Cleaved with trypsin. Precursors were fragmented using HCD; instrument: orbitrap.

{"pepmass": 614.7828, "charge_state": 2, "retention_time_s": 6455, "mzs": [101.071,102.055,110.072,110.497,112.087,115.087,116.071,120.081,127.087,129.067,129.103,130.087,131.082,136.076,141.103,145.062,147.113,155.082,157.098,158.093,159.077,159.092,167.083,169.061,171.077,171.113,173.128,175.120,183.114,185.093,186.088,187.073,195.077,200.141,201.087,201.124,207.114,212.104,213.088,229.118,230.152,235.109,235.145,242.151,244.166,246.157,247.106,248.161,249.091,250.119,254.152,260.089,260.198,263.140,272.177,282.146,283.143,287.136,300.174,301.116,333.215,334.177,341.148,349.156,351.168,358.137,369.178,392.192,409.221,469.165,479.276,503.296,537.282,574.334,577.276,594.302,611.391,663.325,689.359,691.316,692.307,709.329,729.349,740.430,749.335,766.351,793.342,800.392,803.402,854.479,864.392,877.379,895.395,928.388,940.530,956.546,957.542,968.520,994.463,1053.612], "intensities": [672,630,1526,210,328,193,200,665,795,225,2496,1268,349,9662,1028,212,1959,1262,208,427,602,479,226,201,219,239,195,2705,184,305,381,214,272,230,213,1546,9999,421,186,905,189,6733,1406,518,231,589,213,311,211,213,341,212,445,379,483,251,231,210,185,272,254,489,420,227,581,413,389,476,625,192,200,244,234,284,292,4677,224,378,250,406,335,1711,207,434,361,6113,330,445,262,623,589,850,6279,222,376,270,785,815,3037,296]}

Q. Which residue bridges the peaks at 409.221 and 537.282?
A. The step is 128.061; glutamine (Q) has residue mass 128.059 and matches it.

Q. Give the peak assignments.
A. 101.071 [imm Q], 102.055 [imm E], 112.087 [imm R-17], 136.076 [imm Y], 158.093 [y1-17], 159.077 [internal EG-28], 169.061 [internal EG-18], 175.120 [y1], 186.088 [internal GQ], 187.073 [internal EG], 201.124 [internal VE-28], 207.114 [a2], 229.118 [internal VE], 235.109 [b2], 235.145 [internal YV-28], 246.157 [y2], 263.140 [internal YV], 301.116 [internal DGQ], 334.177 [b3], 358.137 [internal GDGQ], 392.192 [y3-17], 409.221 [y3], 537.282 [y4], 577.276 [y5-17], 594.302 [y5], 691.316 [y6-18], 692.307 [y6-17], 709.329 [y6], 766.351 [y7], 877.379 [y8-18], 895.395 [y8], 994.463 [y9]

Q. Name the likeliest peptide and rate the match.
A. AYVEGDGQYAR (prob. 99%)

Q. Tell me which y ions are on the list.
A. y1, y2, y3, y4, y5, y6, y7, y8 and y9.

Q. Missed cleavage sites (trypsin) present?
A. No missed sites.